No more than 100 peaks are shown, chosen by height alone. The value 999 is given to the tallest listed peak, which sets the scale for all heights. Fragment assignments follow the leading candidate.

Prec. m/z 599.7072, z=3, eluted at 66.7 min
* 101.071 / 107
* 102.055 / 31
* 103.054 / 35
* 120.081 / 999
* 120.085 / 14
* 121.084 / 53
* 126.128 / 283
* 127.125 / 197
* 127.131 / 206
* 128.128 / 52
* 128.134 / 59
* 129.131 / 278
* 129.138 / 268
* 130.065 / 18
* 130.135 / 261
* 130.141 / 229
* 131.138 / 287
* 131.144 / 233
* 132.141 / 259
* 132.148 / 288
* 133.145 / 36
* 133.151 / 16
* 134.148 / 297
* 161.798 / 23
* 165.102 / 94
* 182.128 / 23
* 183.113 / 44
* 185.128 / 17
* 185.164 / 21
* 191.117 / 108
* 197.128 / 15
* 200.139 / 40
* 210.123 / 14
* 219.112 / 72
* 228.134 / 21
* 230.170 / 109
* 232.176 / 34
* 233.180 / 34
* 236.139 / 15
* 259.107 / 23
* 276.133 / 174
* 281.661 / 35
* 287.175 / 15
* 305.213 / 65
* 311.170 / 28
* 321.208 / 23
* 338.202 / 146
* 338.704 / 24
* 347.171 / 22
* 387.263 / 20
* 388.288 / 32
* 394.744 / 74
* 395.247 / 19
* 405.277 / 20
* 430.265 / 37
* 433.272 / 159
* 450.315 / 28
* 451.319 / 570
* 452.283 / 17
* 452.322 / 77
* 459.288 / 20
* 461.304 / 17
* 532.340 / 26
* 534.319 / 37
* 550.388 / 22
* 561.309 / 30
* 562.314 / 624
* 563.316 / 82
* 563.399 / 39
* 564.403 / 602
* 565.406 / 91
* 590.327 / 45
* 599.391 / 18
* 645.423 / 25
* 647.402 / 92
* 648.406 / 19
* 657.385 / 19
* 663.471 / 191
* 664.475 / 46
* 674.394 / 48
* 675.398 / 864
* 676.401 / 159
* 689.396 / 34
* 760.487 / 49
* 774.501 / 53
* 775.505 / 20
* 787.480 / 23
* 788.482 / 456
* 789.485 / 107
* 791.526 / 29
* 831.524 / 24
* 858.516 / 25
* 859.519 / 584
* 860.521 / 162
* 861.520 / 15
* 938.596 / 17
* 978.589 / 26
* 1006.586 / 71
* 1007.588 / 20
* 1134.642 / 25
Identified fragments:
  451.319 y(1)
  564.403 y(2)
  663.471 y(3)
  791.526 y(4)
  938.596 y(5)
  433.272 b(1)
  562.314 b(2)
  675.398 b(3)
  788.482 b(4)
  859.519 b(5)
  1006.586 b(6)
  1134.642 b(7)
  774.501 y(4)-NH3
  657.385 b(3)-H2O
  405.277 a(1)
  534.319 a(2)
  647.402 a(3)
  760.487 a(4)
  831.524 a(5)
  978.589 a(6)
  185.128 internal-LA
  191.117 internal-AF-CO
  200.139 internal-QV-CO
  219.112 internal-AF
  228.134 internal-QV
  276.133 internal-FQ
  347.171 internal-AFQ
  101.071 imm Q
  102.055 imm E
  120.081 imm F
  305.213 whole tag
  126.128 reporter
  127.125 reporter
  127.131 reporter
  128.128 reporter
  128.134 reporter
  129.131 reporter
  129.138 reporter
  130.135 reporter
  130.141 reporter
  131.138 reporter
  131.144 reporter
  132.141 reporter
  132.148 reporter
  133.145 reporter
  133.151 reporter
  134.148 reporter
  121.084 imm F iso1
  452.322 y(1) iso1
  563.316 b(2) iso1
  565.406 y(2) iso1
  648.406 a(3) iso1
  664.475 y(3) iso1
  676.401 b(3) iso1
  775.505 y(4)-NH3 iso1
  789.485 b(4) iso1
  860.521 b(5) iso1
  861.520 b(5) iso2
  1007.588 b(6) iso1
Putative peptide: (tmtpro)-QELLAFQVLK(tmtpro) (prob. 99%)
Matched intensity: 88%
Cleavages seen: 9 of 9
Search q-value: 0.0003
Precursor neutral mass: 1796.100 Da
Residues the ladder does not order: none

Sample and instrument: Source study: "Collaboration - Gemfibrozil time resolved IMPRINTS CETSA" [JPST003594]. Species: Homo sapiens. The sample: strain: PC3; fraction: 18. Proteins were subjected to digestion with trypsin. The mass spectrometer used was Q Exactive, with HCD as the fragmentation method.